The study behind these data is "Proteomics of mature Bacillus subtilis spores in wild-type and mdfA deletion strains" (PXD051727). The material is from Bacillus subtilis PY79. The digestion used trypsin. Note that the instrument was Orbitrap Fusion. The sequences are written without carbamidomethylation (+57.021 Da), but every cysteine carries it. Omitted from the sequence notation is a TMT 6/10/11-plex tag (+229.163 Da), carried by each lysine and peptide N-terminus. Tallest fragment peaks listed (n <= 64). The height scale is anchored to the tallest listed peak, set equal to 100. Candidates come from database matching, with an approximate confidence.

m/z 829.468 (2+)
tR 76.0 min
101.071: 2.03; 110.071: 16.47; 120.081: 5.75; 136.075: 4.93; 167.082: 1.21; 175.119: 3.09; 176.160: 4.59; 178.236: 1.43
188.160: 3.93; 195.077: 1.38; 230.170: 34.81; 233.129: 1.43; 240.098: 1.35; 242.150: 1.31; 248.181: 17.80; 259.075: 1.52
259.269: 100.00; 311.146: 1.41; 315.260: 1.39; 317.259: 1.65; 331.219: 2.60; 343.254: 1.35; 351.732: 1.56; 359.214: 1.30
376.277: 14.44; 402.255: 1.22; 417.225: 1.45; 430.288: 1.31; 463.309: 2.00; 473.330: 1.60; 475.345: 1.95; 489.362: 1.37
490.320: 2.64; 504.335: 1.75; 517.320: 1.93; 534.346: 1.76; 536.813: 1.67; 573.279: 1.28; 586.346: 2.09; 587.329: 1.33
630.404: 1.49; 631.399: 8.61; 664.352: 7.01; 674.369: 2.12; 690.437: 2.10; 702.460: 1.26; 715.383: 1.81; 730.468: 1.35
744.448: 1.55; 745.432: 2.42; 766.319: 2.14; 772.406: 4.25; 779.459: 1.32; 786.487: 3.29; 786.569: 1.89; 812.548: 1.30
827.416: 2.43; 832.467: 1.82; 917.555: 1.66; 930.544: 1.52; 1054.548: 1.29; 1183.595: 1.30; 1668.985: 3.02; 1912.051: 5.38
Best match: TFADYLNEVK
P(correct): 0.75
Alternatives: anything else, 0.25
Neutral mass: 1656.921 Da
Labelled peaks:
230.17: intact tag
376.28: y1
664.35: b4
120.08: imm. F
136.08: imm. Y
331.22: b1
827.42: b5
475.35: y2
1183.60: b8
1054.55: b7